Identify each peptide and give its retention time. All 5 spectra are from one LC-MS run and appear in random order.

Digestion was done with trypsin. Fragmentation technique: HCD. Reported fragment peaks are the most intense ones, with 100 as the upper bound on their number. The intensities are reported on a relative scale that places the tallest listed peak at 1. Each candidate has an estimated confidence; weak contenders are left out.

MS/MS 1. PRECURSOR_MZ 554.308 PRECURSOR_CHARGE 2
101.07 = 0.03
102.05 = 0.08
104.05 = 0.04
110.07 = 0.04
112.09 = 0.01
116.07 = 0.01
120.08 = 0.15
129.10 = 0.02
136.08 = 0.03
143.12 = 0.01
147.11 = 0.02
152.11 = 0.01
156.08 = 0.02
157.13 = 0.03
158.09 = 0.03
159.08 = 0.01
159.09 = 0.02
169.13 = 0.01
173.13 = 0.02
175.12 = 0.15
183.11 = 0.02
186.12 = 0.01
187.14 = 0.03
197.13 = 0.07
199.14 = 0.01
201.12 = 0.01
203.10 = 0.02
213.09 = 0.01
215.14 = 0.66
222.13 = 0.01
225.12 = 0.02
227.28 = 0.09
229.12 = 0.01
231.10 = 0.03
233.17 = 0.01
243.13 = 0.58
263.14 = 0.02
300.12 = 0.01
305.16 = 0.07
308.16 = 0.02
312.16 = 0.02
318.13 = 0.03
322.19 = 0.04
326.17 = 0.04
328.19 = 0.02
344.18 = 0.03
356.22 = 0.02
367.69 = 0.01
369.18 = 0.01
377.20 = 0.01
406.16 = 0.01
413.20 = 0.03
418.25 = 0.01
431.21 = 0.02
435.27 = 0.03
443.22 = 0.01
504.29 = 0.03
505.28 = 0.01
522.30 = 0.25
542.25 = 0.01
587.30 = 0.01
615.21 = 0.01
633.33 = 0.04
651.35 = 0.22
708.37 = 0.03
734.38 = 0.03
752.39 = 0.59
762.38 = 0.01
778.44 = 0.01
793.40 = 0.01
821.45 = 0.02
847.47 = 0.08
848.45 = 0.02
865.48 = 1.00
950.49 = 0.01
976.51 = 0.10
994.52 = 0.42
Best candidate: IELTESLFR
Confidence in the match: very strong
Assignments: y1+ (175.12); y2+ (322.19); y3+ (435.27); y4+ (522.30); y5+ (651.35); y6+ (752.39); y7+ (865.48); y8+ (994.52); b2+ (243.13); b3+ (356.22); y1-NH3+ (158.09); y2-NH3+ (305.16); y3-NH3+ (418.25); y4-H2O+ (504.29); y4-NH3+ (505.28); y5-H2O+ (633.33); y6-H2O+ (734.38); y6-H2O++ (367.69); y7-H2O+ (847.47); y7-NH3+ (848.45); y8-H2O+ (976.51); b2-H2O+ (225.12); a2+ (215.14); internal SL-CO (173.13); internal SL-H2O (183.11); internal SL (201.12); internal TE-CO (203.10); internal TE-H2O (213.09); internal TE (231.10); internal TES-H2O (300.12); internal TES (318.13); internal ELT-H2O (326.17); internal ELT (344.18); internal LTES (431.21); imm E (102.05); imm R-NH3 (112.09); imm F (120.08)
Retention time: 85.1 min

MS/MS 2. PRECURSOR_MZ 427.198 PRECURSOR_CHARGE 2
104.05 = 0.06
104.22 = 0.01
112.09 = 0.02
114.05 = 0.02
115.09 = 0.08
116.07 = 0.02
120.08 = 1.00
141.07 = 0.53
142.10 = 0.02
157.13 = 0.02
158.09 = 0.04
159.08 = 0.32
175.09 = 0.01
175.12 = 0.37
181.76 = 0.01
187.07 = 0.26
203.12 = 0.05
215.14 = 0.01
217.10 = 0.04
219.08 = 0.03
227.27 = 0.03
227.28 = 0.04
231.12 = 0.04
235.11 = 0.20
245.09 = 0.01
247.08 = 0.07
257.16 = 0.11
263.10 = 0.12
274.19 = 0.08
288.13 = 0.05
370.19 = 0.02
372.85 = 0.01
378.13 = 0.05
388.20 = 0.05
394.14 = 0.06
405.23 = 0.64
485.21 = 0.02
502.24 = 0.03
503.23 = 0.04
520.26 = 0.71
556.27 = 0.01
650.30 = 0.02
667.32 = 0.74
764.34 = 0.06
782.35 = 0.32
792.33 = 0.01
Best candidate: ADFDMVR
Confidence in the match: very strong
Assignments: y1+ (175.12); y2+ (274.19); y3+ (405.23); y4+ (520.26); y5+ (667.32); y6+ (782.35); b2+ (187.07); y1-NH3+ (158.09); y2-NH3+ (257.16); y3-NH3+ (388.20); y4-H2O+ (502.24); y4-NH3+ (503.23); y5-NH3+ (650.30); y6-H2O+ (764.34); a2+ (159.08); internal MV-CO (203.12); internal DM-CO (219.08); internal MV (231.12); internal DF-CO (235.11); internal DM (247.08); internal DF (263.10); internal DFD (378.13); internal FDM (394.14); imm M (104.05); imm R-NH3 (112.09); imm F (120.08)
Retention time: 22.6 min

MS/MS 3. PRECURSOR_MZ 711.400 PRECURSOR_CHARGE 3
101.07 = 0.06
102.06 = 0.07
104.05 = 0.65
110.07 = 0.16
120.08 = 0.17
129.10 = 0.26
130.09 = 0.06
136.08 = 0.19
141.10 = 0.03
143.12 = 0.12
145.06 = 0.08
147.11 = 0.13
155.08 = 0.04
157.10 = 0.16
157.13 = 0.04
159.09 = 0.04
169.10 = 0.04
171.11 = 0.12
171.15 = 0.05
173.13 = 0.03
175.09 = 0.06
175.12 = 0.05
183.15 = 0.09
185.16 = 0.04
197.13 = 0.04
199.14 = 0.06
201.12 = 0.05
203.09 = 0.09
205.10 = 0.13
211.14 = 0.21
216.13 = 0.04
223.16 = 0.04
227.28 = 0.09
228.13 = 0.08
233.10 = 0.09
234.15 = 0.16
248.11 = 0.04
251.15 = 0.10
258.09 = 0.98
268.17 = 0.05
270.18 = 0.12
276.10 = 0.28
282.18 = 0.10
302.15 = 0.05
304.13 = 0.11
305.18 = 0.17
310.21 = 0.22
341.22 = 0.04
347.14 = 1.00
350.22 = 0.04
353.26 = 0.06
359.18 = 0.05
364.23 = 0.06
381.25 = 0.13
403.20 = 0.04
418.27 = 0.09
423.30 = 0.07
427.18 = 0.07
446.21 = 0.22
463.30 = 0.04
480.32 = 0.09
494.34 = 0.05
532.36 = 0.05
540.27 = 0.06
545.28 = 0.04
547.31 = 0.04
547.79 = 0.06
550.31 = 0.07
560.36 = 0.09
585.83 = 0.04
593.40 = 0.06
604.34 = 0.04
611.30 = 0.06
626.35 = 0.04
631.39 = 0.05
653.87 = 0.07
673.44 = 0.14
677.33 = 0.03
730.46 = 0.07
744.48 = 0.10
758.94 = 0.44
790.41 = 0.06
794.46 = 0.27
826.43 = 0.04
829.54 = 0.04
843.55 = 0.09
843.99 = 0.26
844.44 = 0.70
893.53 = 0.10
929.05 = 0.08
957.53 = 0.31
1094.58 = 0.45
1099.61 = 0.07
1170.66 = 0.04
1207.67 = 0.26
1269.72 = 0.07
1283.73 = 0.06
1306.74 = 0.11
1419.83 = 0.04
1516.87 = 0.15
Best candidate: [Carbamyl]-TMAVVAPLVLHLPAEEIASK
Confidence in the match: strong
Assignments: y1+ (147.11); y2+ (234.15); y3+ (305.18); y4+ (418.27); y5+ (547.31); y8+ (844.44); y9+ (957.53); y10+ (1094.58); y10++ (547.79); y11+ (1207.67); y11++ (604.34); y12+ (1306.74); y12++ (653.87); y13+ (1419.83); y14+ (1516.87); y14++ (758.94); y15++ (794.46); y16++ (843.99); y17++ (893.53); y18++ (929.05); b1+ (145.06); b2+ (276.10); b3+ (347.14); b4+ (446.21); b5+ (545.28); y1-H2O+ (129.10); y1-NH3+ (130.09); y2-H2O+ (216.13); y4-NH3++ (201.12); b2-H2O+ (258.09); a2+ (248.11); internal AP-CO (141.10); internal AV-CO (143.12); internal AP (169.10); internal AV (171.11); internal VV-CO (171.15); internal MA-CO (175.09); internal PL-CO (183.15); internal VV (199.14); internal MA (203.09); internal PL (211.14); internal LH-CO (223.16); internal LH (251.15); internal VAP (268.17); internal AVV (270.18); internal APL (282.18); internal MAV (302.15); internal PLV (310.21); internal AVVA (341.22); internal VLH (350.22); internal LHL (364.23); internal VAPL (381.25); internal PLVL (423.30); internal PAEE (427.18); internal LVLH (463.30); internal PAEEI (540.27); internal PLVLH (560.36); internal PAEEIA (611.30); internal PLVLHL (673.44); imm E (102.06); imm M (104.05); imm H (110.07)
Retention time: 79.9 min

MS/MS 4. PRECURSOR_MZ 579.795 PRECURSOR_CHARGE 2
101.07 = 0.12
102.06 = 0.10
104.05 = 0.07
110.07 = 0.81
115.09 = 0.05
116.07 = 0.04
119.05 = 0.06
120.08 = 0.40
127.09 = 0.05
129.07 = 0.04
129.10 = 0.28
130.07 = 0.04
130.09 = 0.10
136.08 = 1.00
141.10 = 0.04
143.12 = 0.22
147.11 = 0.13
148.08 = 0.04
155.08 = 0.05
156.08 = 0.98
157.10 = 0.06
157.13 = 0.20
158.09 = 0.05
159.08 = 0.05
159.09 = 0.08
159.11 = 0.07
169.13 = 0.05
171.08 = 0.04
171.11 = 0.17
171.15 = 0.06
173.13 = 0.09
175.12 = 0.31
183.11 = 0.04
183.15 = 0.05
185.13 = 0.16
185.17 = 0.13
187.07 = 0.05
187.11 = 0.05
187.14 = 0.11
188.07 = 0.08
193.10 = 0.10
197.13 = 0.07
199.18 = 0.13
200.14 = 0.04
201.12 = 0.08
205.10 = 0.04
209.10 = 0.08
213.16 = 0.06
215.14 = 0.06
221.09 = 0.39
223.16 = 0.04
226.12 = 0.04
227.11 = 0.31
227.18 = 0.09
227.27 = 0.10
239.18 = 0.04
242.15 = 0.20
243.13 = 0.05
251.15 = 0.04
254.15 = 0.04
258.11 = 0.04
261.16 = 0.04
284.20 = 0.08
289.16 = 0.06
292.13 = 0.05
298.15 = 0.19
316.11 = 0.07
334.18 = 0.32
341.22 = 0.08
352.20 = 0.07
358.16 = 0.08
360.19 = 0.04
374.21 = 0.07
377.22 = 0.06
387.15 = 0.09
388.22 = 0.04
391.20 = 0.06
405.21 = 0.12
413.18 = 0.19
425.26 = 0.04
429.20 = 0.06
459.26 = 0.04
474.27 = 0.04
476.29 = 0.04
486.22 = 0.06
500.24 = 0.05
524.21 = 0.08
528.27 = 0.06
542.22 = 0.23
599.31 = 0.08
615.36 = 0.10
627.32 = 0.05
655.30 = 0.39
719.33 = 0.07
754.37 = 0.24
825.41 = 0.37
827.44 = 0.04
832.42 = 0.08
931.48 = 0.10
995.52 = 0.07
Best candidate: YGIAVIEDAAH
Confidence in the match: very strong
Assignments: y1+ (156.08); y2+ (227.11); y3+ (298.15); y4+ (413.18); y5+ (542.22); y6+ (655.30); y7+ (754.37); y8+ (825.41); y10+ (995.52); b2+ (221.09); b3+ (334.18); b4+ (405.21); y2-H2O+ (209.10); y5-H2O+ (524.21); a2+ (193.10); a4+ (377.22); internal GI-CO (143.12); internal IA-CO (157.13); internal DA-CO (159.08); internal GI (171.11); internal IA (185.13); internal VI-CO (185.17); internal DA (187.07); internal VI (213.16); internal IE-CO (215.14); internal GIA (242.15); internal IE (243.13); internal DAA (258.11); internal IAV (284.20); internal EDA (316.11); internal GIAV (341.22); internal IED (358.16); internal EDAA (387.15); internal IEDA (429.20); imm E (102.06); imm H (110.07); imm Y (136.08)
Retention time: 39.4 min

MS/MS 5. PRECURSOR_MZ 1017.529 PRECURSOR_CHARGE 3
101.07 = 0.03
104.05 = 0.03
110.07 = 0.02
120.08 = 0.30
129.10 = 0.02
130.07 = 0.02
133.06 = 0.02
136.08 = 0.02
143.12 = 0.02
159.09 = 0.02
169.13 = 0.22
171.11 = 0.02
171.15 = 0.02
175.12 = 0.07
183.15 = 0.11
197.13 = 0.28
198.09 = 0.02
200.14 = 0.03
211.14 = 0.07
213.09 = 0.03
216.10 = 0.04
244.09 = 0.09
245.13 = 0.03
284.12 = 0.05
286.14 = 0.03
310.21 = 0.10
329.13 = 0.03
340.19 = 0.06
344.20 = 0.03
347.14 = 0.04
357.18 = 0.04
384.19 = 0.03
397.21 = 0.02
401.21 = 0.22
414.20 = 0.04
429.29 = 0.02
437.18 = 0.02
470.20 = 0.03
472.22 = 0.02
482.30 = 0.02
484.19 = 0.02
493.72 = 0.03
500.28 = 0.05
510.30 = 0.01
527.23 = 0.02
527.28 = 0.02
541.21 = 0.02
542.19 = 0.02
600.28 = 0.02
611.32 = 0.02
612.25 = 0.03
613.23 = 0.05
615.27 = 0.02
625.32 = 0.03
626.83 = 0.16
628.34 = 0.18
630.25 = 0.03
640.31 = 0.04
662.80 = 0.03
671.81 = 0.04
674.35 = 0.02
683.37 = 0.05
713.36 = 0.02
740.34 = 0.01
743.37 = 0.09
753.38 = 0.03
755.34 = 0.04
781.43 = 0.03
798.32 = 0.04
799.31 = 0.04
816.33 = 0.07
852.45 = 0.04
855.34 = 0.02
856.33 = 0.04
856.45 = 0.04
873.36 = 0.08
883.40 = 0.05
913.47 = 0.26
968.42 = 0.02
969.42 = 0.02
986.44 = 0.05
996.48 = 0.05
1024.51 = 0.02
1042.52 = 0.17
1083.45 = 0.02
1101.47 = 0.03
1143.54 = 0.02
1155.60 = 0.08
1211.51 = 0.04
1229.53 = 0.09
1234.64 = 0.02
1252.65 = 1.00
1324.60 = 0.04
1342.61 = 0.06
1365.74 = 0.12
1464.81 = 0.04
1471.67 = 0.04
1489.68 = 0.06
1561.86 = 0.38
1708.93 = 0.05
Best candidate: QSMPDAWGIDQLFPVLPLEGLDQVPER
Confidence in the match: strong
Assignments: y1+ (175.12); y3+ (401.21); y4+ (500.28); y5+ (628.34); y6+ (743.37); y7+ (856.45); y8+ (913.47); y9+ (1042.52); y10+ (1155.60); y11+ (1252.65); y11++ (626.83); y12+ (1365.74); y12++ (683.37); y13+ (1464.81); y14+ (1561.86); y14++ (781.43); y15+ (1708.93); b2+ (216.10); b3+ (347.14); b6+ (630.25); b7+ (816.33); b8+ (873.36); b9+ (986.44); b10+ (1101.47); b11+ (1229.53); b12+ (1342.61); b13+ (1489.68); y3-NH3+ (384.19); y5-NH3+ (611.32); y9-H2O+ (1024.51); y11-H2O+ (1234.64); b2-H2O+ (198.09); b3-H2O+ (329.13); b5-H2O+ (541.21); b5-NH3+ (542.19); b6-H2O+ (612.25); b6-NH3+ (613.23); b7-H2O+ (798.32); b7-NH3+ (799.31); b8-NH3+ (856.33); b9-NH3+ (969.42); b10-H2O+ (1083.45); b11-H2O+ (1211.51); b12-H2O+ (1324.60); b13-H2O+ (1471.67); a1+ (101.07); internal GI-CO (143.12); internal PV-CO (169.13); internal GI (171.11); internal LP-CO (183.15); internal PV (197.13); internal LP (211.14); internal PD (213.09); internal DQ (244.09); internal FP (245.13); internal PDA (284.12); internal GID (286.14); internal PVL (310.21); internal PLE (340.19); internal FPV (344.20); internal IDQ (357.18); internal PLEG (397.21); internal GIDQ (414.20); internal PDAW (470.20); internal WGID (472.22); internal PDAWG (527.23); internal PLEGLD (625.32); internal PDAWGI (640.31); imm M (104.05); imm F (120.08); imm W (159.09)
Retention time: 91.1 min